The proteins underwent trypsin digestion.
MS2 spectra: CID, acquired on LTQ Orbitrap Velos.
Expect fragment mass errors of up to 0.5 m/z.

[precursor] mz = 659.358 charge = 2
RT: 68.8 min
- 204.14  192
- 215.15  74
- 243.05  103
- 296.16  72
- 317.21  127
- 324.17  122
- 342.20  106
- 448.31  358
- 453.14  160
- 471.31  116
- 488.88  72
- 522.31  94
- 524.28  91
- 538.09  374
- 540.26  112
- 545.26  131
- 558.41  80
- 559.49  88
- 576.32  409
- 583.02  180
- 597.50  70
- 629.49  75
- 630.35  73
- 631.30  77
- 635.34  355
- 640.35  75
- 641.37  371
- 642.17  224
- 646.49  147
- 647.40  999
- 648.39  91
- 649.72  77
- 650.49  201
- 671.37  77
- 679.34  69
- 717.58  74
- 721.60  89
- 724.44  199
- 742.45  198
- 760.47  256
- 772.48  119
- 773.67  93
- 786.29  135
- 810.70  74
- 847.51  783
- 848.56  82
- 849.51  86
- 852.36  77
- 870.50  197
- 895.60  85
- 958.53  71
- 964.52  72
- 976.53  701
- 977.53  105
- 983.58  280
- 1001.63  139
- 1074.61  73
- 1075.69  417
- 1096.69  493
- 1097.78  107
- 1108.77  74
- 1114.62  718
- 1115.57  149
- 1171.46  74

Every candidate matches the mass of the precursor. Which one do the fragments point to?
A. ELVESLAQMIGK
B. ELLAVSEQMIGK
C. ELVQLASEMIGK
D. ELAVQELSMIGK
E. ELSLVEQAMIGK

A: ELVESLAQMIGK.

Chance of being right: 0.99
Marked peaks:
* 204.14 = y2
* 215.15 = a2
* 243.05 = b2
* 317.21 = y3
* 324.17 = b3-H2O or y6 2+
* 342.20 = b3
* 448.31 = y4
* 471.31 = b4
* 488.88 = y9 2+
* 540.26 = b5-H2O
* 576.32 = y5
* 647.40 = y6
* 648.39 = y6 isotope
* 650.49 = parent-H2O 2+
* 671.37 = b6
* 724.44 = b7-H2O
* 742.45 = b7
* 760.47 = y7
* 847.51 = y8
* 848.56 = y8 isotope
* 852.36 = b8-H2O
* 870.50 = b8
* 958.53 = y9-H2O
* 976.53 = y9
* 977.53 = y9 isotope
* 983.58 = b9-H2O
* 1001.63 = b9
* 1075.69 = y10
* 1096.69 = b10-H2O
* 1097.78 = b10-H2O isotope
* 1114.62 = b10
* 1115.57 = b10 isotope